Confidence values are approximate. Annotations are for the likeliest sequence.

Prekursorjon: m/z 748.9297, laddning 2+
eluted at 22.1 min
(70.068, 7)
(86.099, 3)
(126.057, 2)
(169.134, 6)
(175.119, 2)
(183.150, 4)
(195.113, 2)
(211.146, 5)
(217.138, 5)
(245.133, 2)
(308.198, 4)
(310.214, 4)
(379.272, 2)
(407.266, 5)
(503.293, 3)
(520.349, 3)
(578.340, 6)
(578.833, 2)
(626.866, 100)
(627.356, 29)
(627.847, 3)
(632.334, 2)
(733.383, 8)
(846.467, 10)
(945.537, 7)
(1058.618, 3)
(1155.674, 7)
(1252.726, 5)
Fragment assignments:
175.119,y1 +R
503.293,y4 +SQI
632.334,y5 +E
733.383,y6 +T
846.467,y7 +I
945.537,y8 +V
1058.618,y9 +L
1155.674,y10 +P
578.340,y10^2+
1252.726,y11 +P
626.866,y11^2+
245.133,b2 +LM
217.138,a2
183.150,PL-CO internal
195.113,PP internal
211.146,PL internal
308.198,PPL internal
310.214,PLV internal
407.266,PPLV internal
520.349,PPLVI internal
578.833,y10^2+ isotope
Suggested sequence: LMPPLVITESQIR
Confidence: high, 99%
Modified residues: none; Formula: C67H117N17O19S; Theoretical neutral mass: 1495.8432 Da; Precursor error: +1.1 ppm; Explained intensity: 78%; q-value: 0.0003; Protein match: Ornithine aminotransferase, mitochondrial (410582, A0A7M7IW91); Location: 462-474; Protein's organism: Apis mellifera; Measured neutral mass: 1495.845 Da

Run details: Sample organism: Apis mellifera. Sample details: material: sperm; time: adult male, 2-3 weeks after emergence; method: MudPIT, strong cation exchange then C18, Agilent QTOF. Enzymatic digestion was performed using trypsin.